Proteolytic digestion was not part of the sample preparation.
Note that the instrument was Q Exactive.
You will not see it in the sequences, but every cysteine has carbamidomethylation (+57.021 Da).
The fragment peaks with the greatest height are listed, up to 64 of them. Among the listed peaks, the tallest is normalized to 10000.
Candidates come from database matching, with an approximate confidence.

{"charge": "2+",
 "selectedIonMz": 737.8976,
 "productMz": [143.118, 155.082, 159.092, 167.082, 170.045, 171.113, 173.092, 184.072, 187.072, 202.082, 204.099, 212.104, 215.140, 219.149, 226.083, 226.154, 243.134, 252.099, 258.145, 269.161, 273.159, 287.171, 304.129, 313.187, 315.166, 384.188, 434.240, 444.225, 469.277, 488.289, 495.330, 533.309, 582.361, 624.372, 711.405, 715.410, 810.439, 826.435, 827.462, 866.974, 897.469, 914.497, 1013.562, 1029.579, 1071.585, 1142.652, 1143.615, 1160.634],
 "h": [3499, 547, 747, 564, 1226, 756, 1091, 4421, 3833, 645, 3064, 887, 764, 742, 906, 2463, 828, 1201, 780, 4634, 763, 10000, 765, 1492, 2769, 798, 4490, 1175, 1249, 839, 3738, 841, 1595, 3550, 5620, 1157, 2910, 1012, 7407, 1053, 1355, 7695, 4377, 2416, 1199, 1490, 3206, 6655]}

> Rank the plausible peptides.
GSGIFVSPKGVLENA
Assignment confidence: 0.99
Alternative assignments: n/a

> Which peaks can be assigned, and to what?
143.118 -> GI-CO internal; 171.113 -> GI internal; 184.072 -> b3-H2O; 187.072 -> y2-NH3; 202.082 -> b3; 204.099 -> y2; 215.140 -> LE-CO internal; 226.154 -> PK internal; 243.134 -> LE internal; 258.145 -> SGI internal; 287.171 -> a4; 313.187 -> SPK internal; 315.166 -> b4; 444.225 -> b5-H2O; 495.330 -> PKGVL internal; 624.372 -> PKGVLE internal; 810.439 -> y8-NH3; 827.462 -> y8; 897.469 -> y9-NH3; 914.497 -> y9; 1013.562 -> y10; 1029.579 -> b11; 1142.652 -> b12; 1143.615 -> y11-NH3; 1160.634 -> y11

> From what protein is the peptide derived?
Large neutral amino acids transporter small subunit 2 (Slc7a8, Q9QXW9, Mus musculus), residues 54 to 68.

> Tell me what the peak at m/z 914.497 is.
m/z 914.497, ion y9, the last 9 residues (SPKGVLENA), charge 1+.

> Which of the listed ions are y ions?
y2, y8, y9, y10 and y11.